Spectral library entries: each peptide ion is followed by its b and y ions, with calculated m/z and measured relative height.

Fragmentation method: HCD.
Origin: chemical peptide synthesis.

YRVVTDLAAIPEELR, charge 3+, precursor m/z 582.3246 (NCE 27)
175.119;0.010 [y1]
288.203;0.040 [y2]
322.174;0.460 [y5^2+]
367.695;0.020 [b6^2+]
378.716;0.050 [y6^2+]
417.246;0.030 [y3]
424.237;0.080 [b7^2+]
459.756;0.210 [b8^2+]
495.274;0.110 [b9^2+]
546.288;0.030 [y4]
643.341;1.000 [y5]
734.383;0.070 [b6]
756.425;0.060 [y6]
827.462;0.070 [y7]
847.467;0.070 [b7]
898.499;0.020 [y8]
918.504;0.080 [b8]
989.541;0.300 [b9]
1102.625;0.050 [b10]

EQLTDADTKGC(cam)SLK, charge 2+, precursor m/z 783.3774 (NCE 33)
147.113;0.340 [y1]
258.108;1.000 [b2]
260.197;0.060 [y2]
347.229;0.050 [y3]
371.193;0.160 [b3]
397.215;0.030 [y7^2+]
490.247;0.110 [y9^2+]
507.260;0.090 [y4]
547.761;0.140 [y10^2+]
564.281;0.580 [y5]
598.285;0.270 [y11^2+]
654.827;0.300 [y12^2+]
692.376;0.290 [y6]
718.856;0.060 [y13^2+]
793.424;0.510 [y7]
908.451;0.400 [y8]
979.488;0.520 [y9]
1094.515;0.630 [y10]
1195.562;0.880 [y11]
1308.646;0.480 [y12]

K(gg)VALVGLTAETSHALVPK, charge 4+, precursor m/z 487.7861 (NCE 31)
147.113;0.140 [y1]
244.166;1.000 [y2]
332.711;0.040 [y6^2+]
341.716;0.010 [b6^2+]
342.214;0.090 [b2]
343.234;0.130 [y3]
376.227;0.020 [y7^2+]
385.212;0.050 [y11^3+]
413.251;0.270 [b3]
426.751;0.090 [y8^2+]
448.782;0.050 [b8^2+]
456.318;0.020 [y4]
491.272;0.250 [y9^2+]
526.335;0.710 [b4]
526.790;0.420 [y10^2+]
527.355;0.160 [y5]
569.333;0.050 [y17^3+]
577.314;0.640 [y11^2+]
625.403;0.130 [b5]
633.856;0.070 [y12^2+]
642.862;0.020 [b12^2+]
662.367;0.260 [y13^2+]
664.414;0.110 [y6]
682.425;0.590 [b6]
711.901;0.040 [y14^2+]
751.446;0.080 [y7]
795.509;0.100 [b7]
852.494;0.140 [y8]
853.496;0.060 [y17^2+]
981.536;0.160 [y9]
1052.573;0.080 [y10]
1153.621;0.030 [y11]

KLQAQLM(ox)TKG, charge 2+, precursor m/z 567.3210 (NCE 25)
892.456;1.000 [y8]
930.508;0.500 [b8]
1005.540;1.000 [y9]

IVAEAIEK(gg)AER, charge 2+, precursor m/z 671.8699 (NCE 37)
175.119;0.170 [y1]
213.160;0.420 [b2]
284.197;0.100 [b3]
304.162;0.060 [y2]
375.199;0.110 [y3]
413.239;0.040 [b4]
430.235;0.030 [y6^2+]
484.277;0.030 [b5]
617.337;0.210 [y4]
746.379;0.460 [y5]
859.463;0.430 [y6]
930.500;0.500 [y7]
1059.543;0.350 [y8]
1130.580;1.000 [y9]
1229.648;0.080 [y10]